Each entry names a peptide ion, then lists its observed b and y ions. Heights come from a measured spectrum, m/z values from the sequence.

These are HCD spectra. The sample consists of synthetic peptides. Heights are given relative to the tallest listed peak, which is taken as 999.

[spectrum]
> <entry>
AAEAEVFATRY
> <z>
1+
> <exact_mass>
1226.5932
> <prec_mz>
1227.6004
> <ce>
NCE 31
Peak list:
472.204|999 b5
756.404|939 y6
956.484|859 y8
571.272|699 b6
272.124|450 b3
343.161|410 b4
1046.526|370 b10
718.341|310 b7
657.336|200 y5
510.267|190 y4
439.230|180 y3
789.378|170 b8
338.182|150 y2
143.081|110 b2
885.446|50 y7
890.425|50 b9
1085.526|50 y9
1156.563|30 y10

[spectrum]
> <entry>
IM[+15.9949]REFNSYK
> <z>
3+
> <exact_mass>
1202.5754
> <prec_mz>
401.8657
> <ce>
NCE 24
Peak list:
545.753|999 y8 2+
472.235|190 y7 2+
511.251|90 y4
397.208|80 y3
147.113|70 y1
310.176|40 y2
404.195|40 b6 2+
273.639|30 b4 2+
447.711|30 b7 2+
347.173|20 b5 2+
658.320|20 y5
894.414|20 b7
261.127|10 b2
529.242|10 b8 2+
693.339|10 b5

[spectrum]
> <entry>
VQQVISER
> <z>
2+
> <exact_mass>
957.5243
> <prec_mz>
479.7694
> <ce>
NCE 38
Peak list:
731.405|999 y6
175.119|739 y1
504.278|669 y4
603.346|649 y5
228.134|519 b2
391.194|490 y3
356.193|120 b3
859.463|70 y7
304.162|60 y2
455.261|10 b4

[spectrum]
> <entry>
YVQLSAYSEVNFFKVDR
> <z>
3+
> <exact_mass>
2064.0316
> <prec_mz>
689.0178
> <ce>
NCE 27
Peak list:
781.386|999 y13 2+
837.928|629 y14 2+
901.957|619 y15 2+
391.198|500 b3
702.351|430 y11 2+
263.139|340 b2
737.870|340 y12 2+
620.820|320 y10 2+
838.920|230 b14 2+
925.489|150 y7
1240.632|120 y10
175.119|90 y1
664.378|80 y5
1024.557|80 y8
389.214|70 y3
504.282|70 b4
517.309|60 y4
577.304|60 y9 2+
811.446|60 y6
1153.600|60 y9
512.782|50 y8 2+
290.146|40 y2
463.248|40 y7 2+
951.491|40 y16 2+
1403.695|40 y11
591.314|30 b5
1561.765|30 y13
1474.733|20 y12
662.351|10 b6

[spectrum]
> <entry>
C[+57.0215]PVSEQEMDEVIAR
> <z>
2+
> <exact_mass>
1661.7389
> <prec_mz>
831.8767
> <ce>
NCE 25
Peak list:
357.159|999 b3
1306.594|749 y11
1090.520|380 y9
751.861|300 y13 2+
1219.562|290 y10
833.419|270 y7
962.461|260 y8
359.240|190 y3
246.156|180 y2
444.191|170 b4
573.234|150 b5
587.351|150 y5
258.091|130 b2
702.378|130 y6
703.335|130 y12 2+
1405.663|110 y12
175.119|90 y1
830.335|90 b7
458.309|80 y4
701.292|80 b6
1304.513|70 b11
1076.402|40 b9
961.375|30 b8

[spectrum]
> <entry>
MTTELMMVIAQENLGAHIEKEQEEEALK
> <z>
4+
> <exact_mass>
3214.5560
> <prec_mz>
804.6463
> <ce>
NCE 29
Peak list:
1083.537|999 y19 2+
805.905|870 y14 2+
1140.079|623 y20 2+
983.989|517 y17 2+
1048.019|388 y18 2+
919.468|376 y16 2+
975.463|306 y8
233.095|282 b2
1189.614|235 y21 2+
707.310|212 b6
463.186|188 b4
576.270|188 b5
862.447|153 y15 2+
937.419|141 b8
760.389|129 y20 3+
147.113|118 y1
846.420|118 y7
1232.600|118 y10
331.234|106 y3
722.694|106 y19 3+
741.875|106 y12 2+
777.394|106 y13 2+
838.351|106 b7
1103.558|106 y9
260.197|94 y2
460.277|94 y4
793.411|94 y21 3+
1255.134|94 y22 2+
589.319|82 y5
1320.654|82 y23 2+
699.015|71 y18 3+
718.362|71 y6
1345.685|71 y11
1482.743|71 y12
575.300|47 y15 3+
673.346|47 y11 2+
962.450|47 b25 3+
334.143|35 b3
616.804|35 y10 2+
656.329|35 y17 3+
837.092|35 y22 3+
992.489|35 b18 2+
1121.540|35 b10
1610.802|35 y14
552.283|24 y9 2+

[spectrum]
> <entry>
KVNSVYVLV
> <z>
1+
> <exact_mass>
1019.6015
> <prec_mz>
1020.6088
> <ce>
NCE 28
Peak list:
790.446|999 b7
903.530|779 b8
528.314|500 b5
691.377|460 b6
342.214|80 b3
429.246|70 b4
231.170|20 y2

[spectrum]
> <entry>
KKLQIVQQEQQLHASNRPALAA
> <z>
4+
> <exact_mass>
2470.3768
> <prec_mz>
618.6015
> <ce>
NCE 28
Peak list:
817.424|999 y15 2+
881.453|940 y16 2+
753.395|764 y14 2+
129.102|617 b2 2+
611.424|441 b5
870.479|323 y9
1007.538|264 y10
688.873|235 y13 2+
710.492|206 b6
799.442|206 y8
355.750|176 b6 2+
419.779|176 b7 2+
930.987|147 y17 2+
161.092|118 y2
483.808|118 b8 2+
498.340|118 b4
504.273|118 y10 2+
545.285|118 y15 3+
548.330|118 b9 2+
794.784|118 b21 3+
306.216|88 b5 2+
587.971|88 y16 3+
624.844|88 y12 2+
771.105|88 b20 3+
257.197|59 b2
370.281|59 b3
733.410|59 b19 3+

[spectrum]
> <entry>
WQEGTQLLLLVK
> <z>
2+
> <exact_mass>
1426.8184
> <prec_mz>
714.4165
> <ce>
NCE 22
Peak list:
1113.688|999 y10
315.145|749 b2
984.645|310 y9
444.188|200 b3
359.265|140 y3
472.349|130 y4
621.377|130 y11 2+
147.113|120 y1
246.181|110 y2
826.576|90 y7
585.433|60 y5
698.517|60 y6
1069.568|60 b9
1281.720|60 b11
927.624|50 y8
956.484|50 b8
1182.652|50 b10
1241.746|50 y11
501.209|30 b4
602.257|30 b5
730.315|30 b6
843.400|20 b7